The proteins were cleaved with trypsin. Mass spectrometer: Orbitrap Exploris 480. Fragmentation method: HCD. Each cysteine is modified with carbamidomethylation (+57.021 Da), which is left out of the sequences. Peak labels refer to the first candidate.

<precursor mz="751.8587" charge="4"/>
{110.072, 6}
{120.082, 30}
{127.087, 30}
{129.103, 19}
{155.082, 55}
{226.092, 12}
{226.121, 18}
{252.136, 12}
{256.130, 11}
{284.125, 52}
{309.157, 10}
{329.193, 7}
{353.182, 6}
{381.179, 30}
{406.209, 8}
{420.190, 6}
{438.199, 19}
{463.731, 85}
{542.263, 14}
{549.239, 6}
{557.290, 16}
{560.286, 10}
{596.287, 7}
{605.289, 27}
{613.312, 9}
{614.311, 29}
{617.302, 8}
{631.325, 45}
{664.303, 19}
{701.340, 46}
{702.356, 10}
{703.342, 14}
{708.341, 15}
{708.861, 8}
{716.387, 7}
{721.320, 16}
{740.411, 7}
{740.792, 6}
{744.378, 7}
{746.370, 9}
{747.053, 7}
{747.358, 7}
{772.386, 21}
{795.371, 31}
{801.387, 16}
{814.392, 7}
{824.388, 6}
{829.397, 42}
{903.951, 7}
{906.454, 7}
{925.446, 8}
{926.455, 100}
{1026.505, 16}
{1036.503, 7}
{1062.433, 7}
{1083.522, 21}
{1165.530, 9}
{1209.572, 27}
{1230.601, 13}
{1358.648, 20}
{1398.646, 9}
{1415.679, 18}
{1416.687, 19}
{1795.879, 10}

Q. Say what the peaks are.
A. y3 +GPR at 329.193, y5 +PM at 557.290, y6 +G at 614.311, y7 +S at 701.340, y8 +A at 772.386, y9 +G at 829.397, y10 +P at 926.455, y10++ at 463.731, y13 +PGE at 1209.572, y13++ at 605.289, y17++ at 795.371, b2 +GP at 155.082, b3 +P at 252.136, b4 +G at 309.157, b5 +P at 406.209, b7 +PG at 560.286, b8 +A at 631.325, b9 +P(+15.99) at 744.378, b10 +G at 801.387, b12 +PQ at 1026.505, b13 +G at 1083.522, b14 +F at 1230.601, b15 +Q at 1358.648, b16 +G at 1415.679, y13-H2O++ at 596.287, y31-H2O++ at 1416.687, b8-H2O at 613.312, b16-NH3 at 1398.646, a2 at 127.087, precursor-H2O++++ at 747.358, internal-PQ at 226.121, internal-PGE at 284.125, internal-PPGE at 381.179, internal-PGEPG at 438.199, immonium F at 120.082

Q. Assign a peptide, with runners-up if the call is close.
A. GPPGPPGAP(+15.99)GPQGFQGPPGEPGEPGASGPMGPR
Reliability: fairly confident

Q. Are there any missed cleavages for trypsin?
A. No missed sites.

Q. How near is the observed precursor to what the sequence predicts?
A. +4.1 ppm, based on a calculated m/z of 751.8556.

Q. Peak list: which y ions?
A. y3, y5, y6, y7, y8, y9, y10, y13 and y17.

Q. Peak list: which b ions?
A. b2, b3, b4, b5, b7, b8, b9, b10, b12, b13, b14, b15 and b16.